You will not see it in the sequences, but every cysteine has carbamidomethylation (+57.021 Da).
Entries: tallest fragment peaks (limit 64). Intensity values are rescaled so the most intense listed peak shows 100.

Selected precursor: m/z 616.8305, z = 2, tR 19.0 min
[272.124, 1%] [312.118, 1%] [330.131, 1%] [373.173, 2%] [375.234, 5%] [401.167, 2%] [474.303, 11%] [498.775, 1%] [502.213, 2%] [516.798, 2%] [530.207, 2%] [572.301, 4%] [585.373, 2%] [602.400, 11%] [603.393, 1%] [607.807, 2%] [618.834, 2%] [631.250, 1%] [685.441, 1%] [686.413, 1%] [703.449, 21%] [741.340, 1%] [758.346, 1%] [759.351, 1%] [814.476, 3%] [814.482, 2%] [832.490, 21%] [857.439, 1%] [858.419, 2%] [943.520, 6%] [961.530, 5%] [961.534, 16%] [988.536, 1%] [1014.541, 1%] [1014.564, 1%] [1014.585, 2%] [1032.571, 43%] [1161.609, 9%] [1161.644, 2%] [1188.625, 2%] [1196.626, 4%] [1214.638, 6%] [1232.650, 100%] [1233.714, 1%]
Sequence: AEAEQ(deam)TKVTVR (prob. 0.99)
Theoretical neutral mass: 1231.6408 Da
Explained intensity: 85%
Bonds covered: 8 of 10
Taxon: Chryseobacterium nematophagum
Labelled peaks:
ion	m/z
prec	1232.650
y9	1032.571
y6	703.449
y7	832.490
y5	602.400
y4	474.303
y10	1161.609
y8-H2O	943.520
y8	961.530
y3	375.234
y10-H2O^2	572.301
y7-H2O	814.476
b8	858.419
b4	401.167
y5-NH3	585.373
b5	530.207
a4	373.173
a5	502.213
b7	759.351
int(EAE)	330.131
b6	631.250
y6-NH3	686.413
b7-H2O	741.340
b3	272.124
int(EAE-H2O)	312.118
y6-H2O	685.441
y9-H2O	1014.564

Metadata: The biological source of the sample is Chryseobacterium nematophagum. The sample: material: culture supernatant (secreted proteins); time: overnight culture; extract: TCA precipitation. The protease used was trypsin. Spectra were acquired on timsTOF HT.